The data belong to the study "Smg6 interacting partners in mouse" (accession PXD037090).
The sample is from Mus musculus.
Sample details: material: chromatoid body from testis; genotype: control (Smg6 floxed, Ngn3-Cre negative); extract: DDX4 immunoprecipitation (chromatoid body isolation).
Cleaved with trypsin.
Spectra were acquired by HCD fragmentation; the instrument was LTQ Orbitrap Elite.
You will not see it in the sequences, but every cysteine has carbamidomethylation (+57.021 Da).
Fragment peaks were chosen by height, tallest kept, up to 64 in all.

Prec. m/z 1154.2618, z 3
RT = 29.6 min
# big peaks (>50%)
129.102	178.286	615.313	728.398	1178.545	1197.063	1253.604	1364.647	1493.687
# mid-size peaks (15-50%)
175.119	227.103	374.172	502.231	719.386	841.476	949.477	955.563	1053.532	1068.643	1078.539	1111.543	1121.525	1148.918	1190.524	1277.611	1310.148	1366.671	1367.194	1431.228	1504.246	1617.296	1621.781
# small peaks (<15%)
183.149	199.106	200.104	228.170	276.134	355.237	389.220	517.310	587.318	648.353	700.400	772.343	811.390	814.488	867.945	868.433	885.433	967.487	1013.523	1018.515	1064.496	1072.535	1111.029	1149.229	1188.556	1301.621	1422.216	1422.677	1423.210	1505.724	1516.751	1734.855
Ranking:
- KVPEFQLLIGDDATAQLKESVGGDTEAMASALR (almost certain)
Matched intensity: 69% | Source protein: Mannose-6-phosphate isomerase (Mpi, Q924M7) | Position in protein: 163-195 | Taxon: Mus musculus | Precursor neutral mass: 3459.764 Da
Marked peaks: y1 = 175.119; y5 = 517.310; y6 = 648.353; y7 = 719.386; y9 = 949.477; y10 = 1064.496; y11 = 1121.525; y12 = 1178.545; y13 = 1277.611; y14 = 1364.647; y15 = 1493.687; y16 = 1621.781; y16++ = 811.390; y17 = 1734.855; y17++ = 867.945; y19++ = 967.487; y21++ = 1053.532; y22++ = 1111.029; y24++ = 1197.063; y25++ = 1253.604; y26++ = 1310.148; y29++ = 1504.246; y31++ = 1617.296; y31+++ = 1078.539; b2 = 228.170; b8 = 955.563; b9 = 1068.643; y24-NH3++ = 1188.556; y26-NH3++ = 1301.621; y28-NH3++ = 1422.216; internal PE-CO = 199.106; internal AQ = 200.104; internal PE = 227.103; internal FQ = 276.134; internal PEF = 374.172; internal FQL = 389.220; internal PEFQ = 502.231; internal PEFQL = 615.313; internal PEFQLL = 728.398